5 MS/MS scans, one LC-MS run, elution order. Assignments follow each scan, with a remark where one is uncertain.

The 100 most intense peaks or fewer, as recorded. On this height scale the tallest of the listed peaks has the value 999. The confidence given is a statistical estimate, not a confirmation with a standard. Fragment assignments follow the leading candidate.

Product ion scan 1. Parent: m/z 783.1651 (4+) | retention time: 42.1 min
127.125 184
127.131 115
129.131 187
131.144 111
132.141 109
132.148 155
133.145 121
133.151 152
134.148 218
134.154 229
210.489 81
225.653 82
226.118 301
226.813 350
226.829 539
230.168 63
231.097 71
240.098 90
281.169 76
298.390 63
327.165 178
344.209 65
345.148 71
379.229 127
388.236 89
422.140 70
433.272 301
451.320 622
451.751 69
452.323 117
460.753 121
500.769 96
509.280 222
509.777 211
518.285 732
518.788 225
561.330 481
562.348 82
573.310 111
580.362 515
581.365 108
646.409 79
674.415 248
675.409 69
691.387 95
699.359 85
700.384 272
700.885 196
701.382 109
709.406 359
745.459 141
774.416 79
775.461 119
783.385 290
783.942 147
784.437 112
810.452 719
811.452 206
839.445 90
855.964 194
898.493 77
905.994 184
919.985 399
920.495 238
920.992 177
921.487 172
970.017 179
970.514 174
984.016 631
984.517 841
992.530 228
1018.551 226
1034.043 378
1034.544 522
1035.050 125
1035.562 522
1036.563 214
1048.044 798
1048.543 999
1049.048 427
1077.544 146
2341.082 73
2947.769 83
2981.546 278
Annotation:
y1 +K(tmtpro) 451.320
y2 +E 580.362
y3 +E 709.406
y4 +T 810.452
y6 +PQ 1035.562
y6^2+ 518.285
b1 +(tmtpro)-Q 433.272
b2 +Q 561.330
b3 +I 674.415
b4 +T 775.461
b6 +QN(deam) 1018.551
b9^2+ +PQR 700.384
b13^2+ 919.985
b14^2+ +Q 984.016
b15^2+ +Q 1048.044
y2-H2O 562.348
y3-H2O 691.387
y5-H2O^2+ 460.753
y6-H2O^2+ 509.280
y7-H2O^2+ 573.310
int PQ 226.118
int TE 231.097
int PQT 327.165
reporter 127.125
reporter 127.131
reporter 129.131
reporter 131.144
reporter 132.141
reporter 132.148
reporter 133.145
reporter 133.151
reporter 134.148
reporter 134.154
y1 iso1 452.323
y6-H2O^2+ iso1 509.777
y6^2+ iso1 518.788
y2 iso1 581.365
b9^2+ iso1 700.885
b9^2+ iso2 701.382
y4 iso1 811.452
b14^2+ iso1 984.517
y6 iso1 1036.563
b15^2+ iso1 1048.543
b15^2+ iso2 1049.048
First choice: (tmtpro)-QQITQN(deam)PQRPVNEQQPQTEEK(tmtpro) - 0.60 or (tmtpro)-QQITQ(deam)NPQRPVNEQQPQTEEK(tmtpro) - 0.25 or (tmtpro)-QQITQNPQ(deam)RPVNEQQPQTEEK(tmtpro) - 0.10
Same sequence; the site is what is uncertain.

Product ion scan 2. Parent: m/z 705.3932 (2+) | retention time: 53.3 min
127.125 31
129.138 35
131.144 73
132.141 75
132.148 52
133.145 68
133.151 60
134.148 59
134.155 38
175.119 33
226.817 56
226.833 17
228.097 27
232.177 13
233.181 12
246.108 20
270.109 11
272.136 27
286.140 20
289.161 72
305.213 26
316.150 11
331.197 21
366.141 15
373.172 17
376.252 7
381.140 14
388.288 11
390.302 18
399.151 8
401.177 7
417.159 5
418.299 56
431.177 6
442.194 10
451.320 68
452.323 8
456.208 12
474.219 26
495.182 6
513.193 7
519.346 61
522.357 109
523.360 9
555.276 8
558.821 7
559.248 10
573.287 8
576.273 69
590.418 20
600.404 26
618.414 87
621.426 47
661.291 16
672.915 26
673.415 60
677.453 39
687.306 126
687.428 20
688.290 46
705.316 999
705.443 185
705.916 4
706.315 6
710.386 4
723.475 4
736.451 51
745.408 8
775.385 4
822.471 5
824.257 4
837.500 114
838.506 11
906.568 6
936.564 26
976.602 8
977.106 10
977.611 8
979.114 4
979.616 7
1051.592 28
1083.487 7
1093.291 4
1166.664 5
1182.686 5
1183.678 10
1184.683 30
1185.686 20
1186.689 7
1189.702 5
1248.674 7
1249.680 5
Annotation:
y1 +K(tmtpro) 451.320
y2 +A 522.357
y3 +V 621.426
y4 +D 736.451
y5 +T 837.500
y6 +V 936.564
y7 +D 1051.592
b3 +TSG 246.108
b5 +ID 474.219
b6 +V 573.287
b3-H2O 228.097
b5-H2O 456.208
b6-H2O 555.276
int GID 286.140
int DVT 316.150
int SGID 373.172
int DVTD 431.177
tag ion 305.213
reporter 127.125
reporter 129.138
reporter 131.144
reporter 132.141
reporter 132.148
reporter 133.145
reporter 133.151
reporter 134.148
reporter 134.155
y1 iso1 452.323
y2 iso1 523.360
y5 iso1 838.506
First choice: TSGIDVTDVAK(tmtpro) - 0.99
Molecular formula: C54[13C]7H105N13[15N]2O22
Bond coverage: 8 of 10

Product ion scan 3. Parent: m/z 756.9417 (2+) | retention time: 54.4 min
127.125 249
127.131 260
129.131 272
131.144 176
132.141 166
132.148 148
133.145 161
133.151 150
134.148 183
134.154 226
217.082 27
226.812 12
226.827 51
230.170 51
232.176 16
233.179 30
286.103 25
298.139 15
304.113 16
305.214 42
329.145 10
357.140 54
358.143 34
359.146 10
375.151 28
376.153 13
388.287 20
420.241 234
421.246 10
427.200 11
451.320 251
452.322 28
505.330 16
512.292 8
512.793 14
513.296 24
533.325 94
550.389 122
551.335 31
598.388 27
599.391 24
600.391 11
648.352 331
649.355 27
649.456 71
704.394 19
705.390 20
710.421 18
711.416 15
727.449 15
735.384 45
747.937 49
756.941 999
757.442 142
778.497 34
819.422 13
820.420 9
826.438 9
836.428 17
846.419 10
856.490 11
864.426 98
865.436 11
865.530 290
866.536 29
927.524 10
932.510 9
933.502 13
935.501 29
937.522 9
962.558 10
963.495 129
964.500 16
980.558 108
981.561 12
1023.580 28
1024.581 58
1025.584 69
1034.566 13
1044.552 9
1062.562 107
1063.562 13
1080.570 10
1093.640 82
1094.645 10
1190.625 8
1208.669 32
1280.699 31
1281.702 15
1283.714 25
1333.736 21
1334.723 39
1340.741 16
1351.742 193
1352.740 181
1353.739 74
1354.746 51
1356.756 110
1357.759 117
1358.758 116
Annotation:
y1 +K(tmtpro) 451.320
y2 +V 550.389
y3 +V 649.456
y4 +E 778.497
y5 +S 865.530
y6 +N(deam) 980.558
y7 +L 1093.640
b1 +(tmtpro)-D 420.241
b2 +L 533.325
b3 +N(deam) 648.352
b4 +S 735.384
b5 +E 864.426
b6 +V 963.495
b7 +V 1062.562
b5-H2O 846.419
b7-H2O 1044.552
a2 505.330
a5 836.428
a6 935.501
a7 1034.566
precursor-H2O^2+ 747.937
precursor^2+ 756.941
int SE 217.082
tag ion 305.214
reporter 127.125
reporter 127.131
reporter 129.131
reporter 131.144
reporter 132.141
reporter 132.148
reporter 133.145
reporter 133.151
reporter 134.148
reporter 134.154
b1 iso1 421.246
y1 iso1 452.322
b3 iso1 649.355
precursor^2+ iso1 757.442
b5 iso1 865.436
y5 iso1 866.536
b6 iso1 964.500
y6 iso1 981.561
b7 iso1 1063.562
y7 iso1 1094.645
First choice: (tmtpro)-DLN(deam)SEVVK(tmtpro) - 0.99
Molecular formula: C54[13C]14H115N11[15N]4O22
Bond coverage: 7 of 7

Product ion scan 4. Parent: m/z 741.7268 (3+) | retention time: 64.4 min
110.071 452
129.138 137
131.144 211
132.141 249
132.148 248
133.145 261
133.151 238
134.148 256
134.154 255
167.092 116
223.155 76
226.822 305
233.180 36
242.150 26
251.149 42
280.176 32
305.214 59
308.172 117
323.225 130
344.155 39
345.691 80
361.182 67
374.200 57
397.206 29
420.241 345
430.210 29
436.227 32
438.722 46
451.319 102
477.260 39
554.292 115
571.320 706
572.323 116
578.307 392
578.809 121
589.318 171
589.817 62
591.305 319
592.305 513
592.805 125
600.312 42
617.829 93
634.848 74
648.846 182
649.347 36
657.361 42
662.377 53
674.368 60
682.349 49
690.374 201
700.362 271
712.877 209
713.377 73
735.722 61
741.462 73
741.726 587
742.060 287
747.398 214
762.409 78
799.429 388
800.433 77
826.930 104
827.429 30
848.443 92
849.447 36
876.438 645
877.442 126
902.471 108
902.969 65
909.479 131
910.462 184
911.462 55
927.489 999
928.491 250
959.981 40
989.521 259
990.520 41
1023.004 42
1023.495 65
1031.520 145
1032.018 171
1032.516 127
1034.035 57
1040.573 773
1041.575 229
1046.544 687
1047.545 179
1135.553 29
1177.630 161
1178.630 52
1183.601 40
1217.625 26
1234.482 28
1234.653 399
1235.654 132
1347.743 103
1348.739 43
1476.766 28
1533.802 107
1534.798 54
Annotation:
y3 +GER 361.182
y5 +PL 571.320
y6 +E 700.362
y7 +V 799.429
y8 +Q 927.489
y9 +I 1040.573
y10 +H 1177.630
y10^2+ 589.318
y11 +G 1234.653
y11^2+ 617.829
y12 +I 1347.743
y12^2+ 674.368
y14 +GE 1533.802
y17^2+ +GNV 902.471
b1 +(tmtpro)-N(deam) 420.241
b2 +G 477.260
b3 +N 591.305
b4 +V 690.374
b5 +G 747.398
b6 +E 876.438
b7 +I 989.521
b8 +G 1046.544
b9 +H 1183.601
b9^2+ 592.305
b10^2+ +I 648.846
b11^2+ +Q 712.877
b12^2+ +V 762.409
b13^2+ +E 826.930
y3-NH3 344.155
y5-NH3 554.292
y6-H2O 682.349
y8-H2O 909.479
y8-NH3 910.462
y11-NH3 1217.625
a4 662.377
a6 848.443
precursor-H2O^3+ 735.722
precursor^3+ 741.726
int HI-CO 223.155
int IQ 242.150
int HI 251.149
int IGH 308.172
int EPLG 397.206
int GHIQ 436.227
imm H 110.071
tag ion 305.214
reporter 129.138
reporter 131.144
reporter 132.141
reporter 132.148
reporter 133.145
reporter 133.151
reporter 134.148
reporter 134.154
y5 iso1 572.323
y10^2+ iso1 589.817
b9^2+ iso1 592.805
b10^2+ iso1 649.347
b11^2+ iso1 713.377
precursor^3+ iso1 742.060
y7 iso1 800.433
b13^2+ iso1 827.429
a6 iso1 849.447
b6 iso1 877.442
y17^2+ iso1 902.969
y8-NH3 iso1 911.462
y8 iso1 928.491
b7 iso1 990.520
y9 iso1 1041.575
b8 iso1 1047.545
y10 iso1 1178.630
y11 iso1 1235.654
y12 iso1 1348.739
y14 iso1 1534.798
First choice: (tmtpro)-N(deam)GNVGEIGHIQVEPLGER - 0.99
Molecular formula: C89[13C]7H156N26[15N]2O32
Bond coverage: 14 of 17

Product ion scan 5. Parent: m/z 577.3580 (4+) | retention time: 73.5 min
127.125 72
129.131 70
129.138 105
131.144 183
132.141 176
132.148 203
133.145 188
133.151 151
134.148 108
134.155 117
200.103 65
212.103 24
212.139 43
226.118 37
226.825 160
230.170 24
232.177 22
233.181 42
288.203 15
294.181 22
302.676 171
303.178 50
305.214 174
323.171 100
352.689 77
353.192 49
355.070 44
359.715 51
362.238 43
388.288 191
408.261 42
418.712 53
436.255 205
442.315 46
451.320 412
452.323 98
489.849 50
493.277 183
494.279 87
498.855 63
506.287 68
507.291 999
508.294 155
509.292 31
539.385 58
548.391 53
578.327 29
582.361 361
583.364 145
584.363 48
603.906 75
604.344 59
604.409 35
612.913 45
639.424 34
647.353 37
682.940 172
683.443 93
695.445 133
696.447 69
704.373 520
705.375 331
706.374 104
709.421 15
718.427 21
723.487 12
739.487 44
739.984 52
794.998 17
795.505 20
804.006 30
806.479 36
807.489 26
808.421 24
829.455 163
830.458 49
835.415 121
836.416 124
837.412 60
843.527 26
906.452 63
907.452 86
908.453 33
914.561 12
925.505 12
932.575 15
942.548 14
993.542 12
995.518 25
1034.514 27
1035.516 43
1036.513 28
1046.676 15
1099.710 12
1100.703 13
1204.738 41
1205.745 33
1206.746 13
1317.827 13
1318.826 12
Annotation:
y1 +K(tmtpro) 451.320
y2^2+ +K(tmtpro) 442.315
y3^2+ +L 498.855
y4^2+ +V 548.391
y5^2+ +E 612.913
y7^2+ +S(-h2o)A 682.940
y8^2+ +I 739.487
b1 +(tmtpro)-M 436.255
b2 +A 507.291
b3 +P 604.344
b5 +PQ 829.455
b6 +I 942.548
y5-H2O^2+ 603.906
y6-H2O^2+ 639.424
y9-NH3^2+ 794.998
y10-NH3^2+ 843.527
b6-NH3 925.505
b7-H2O 993.542
a1 408.261
int PQ 226.118
int PPQ 323.171
tag ion 305.214
reporter 127.125
reporter 129.131
reporter 129.138
reporter 131.144
reporter 132.141
reporter 132.148
reporter 133.145
reporter 133.151
reporter 134.148
reporter 134.155
y1 iso1 452.323
b2 iso1 508.294
y5-H2O^2+ iso1 604.409
y7^2+ iso1 683.443
y8^2+ iso1 739.984
y9-NH3^2+ iso1 795.505
b5 iso1 830.458
First choice: (tmtpro)-MAPPQIS(-h2o)AEVLK(tmtpro)K(tmtpro) - 0.60 or (tmtpro)-MAPPQISAE(-h2o)VLK(tmtpro)K(tmtpro) - 0.30
Same sequence; the site is what is uncertain.

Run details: The enzyme used for digestion was trypsin. For these measurements the instrument was Orbitrap Fusion Lumos.